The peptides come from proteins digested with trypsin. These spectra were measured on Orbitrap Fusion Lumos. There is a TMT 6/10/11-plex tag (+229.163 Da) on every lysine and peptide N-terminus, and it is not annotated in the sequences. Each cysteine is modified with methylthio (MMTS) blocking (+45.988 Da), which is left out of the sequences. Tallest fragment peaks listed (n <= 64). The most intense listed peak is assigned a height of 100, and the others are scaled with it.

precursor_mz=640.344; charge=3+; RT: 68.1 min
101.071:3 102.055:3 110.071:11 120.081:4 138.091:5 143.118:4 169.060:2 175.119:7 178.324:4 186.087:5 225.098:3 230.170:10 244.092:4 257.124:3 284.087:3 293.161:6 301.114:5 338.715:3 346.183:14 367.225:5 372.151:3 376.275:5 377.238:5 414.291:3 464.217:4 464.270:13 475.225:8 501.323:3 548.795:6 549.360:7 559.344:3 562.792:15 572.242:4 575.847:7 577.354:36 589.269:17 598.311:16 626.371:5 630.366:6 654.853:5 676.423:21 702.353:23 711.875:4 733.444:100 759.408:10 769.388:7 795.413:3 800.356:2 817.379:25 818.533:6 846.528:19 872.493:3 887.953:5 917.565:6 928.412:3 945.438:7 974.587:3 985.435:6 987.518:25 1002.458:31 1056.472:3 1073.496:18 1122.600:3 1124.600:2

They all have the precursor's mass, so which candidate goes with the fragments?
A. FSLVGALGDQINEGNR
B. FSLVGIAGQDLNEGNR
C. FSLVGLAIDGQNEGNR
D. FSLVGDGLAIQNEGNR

Selected: B, FSLVGIAGQDLNEGNR.

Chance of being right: 99%
Peak assignments:
101.071  imm Q
102.055  imm E
120.081  imm F
175.119  y1
186.087  internal GQ
230.170  cleaved tag
244.092  internal QD
257.124  internal AGQ
301.114  internal GQD
346.183  y3
372.151  internal AGQD
377.238  b1
464.217  y8-H2O²⁺
464.270  b2
475.225  y4
549.360  a3
559.344  b3-H2O
572.242  y5-NH3
577.354  b3
589.269  y5
676.423  b4
702.353  y6
733.444  b5
800.356  y7-NH3
817.379  y7
818.533  a6
846.528  b6
917.565  b7
928.412  y8-NH3
945.438  y8
974.587  b8
985.435  y9-NH3
1002.458  y9
1056.472  y10-NH3
1073.496  y10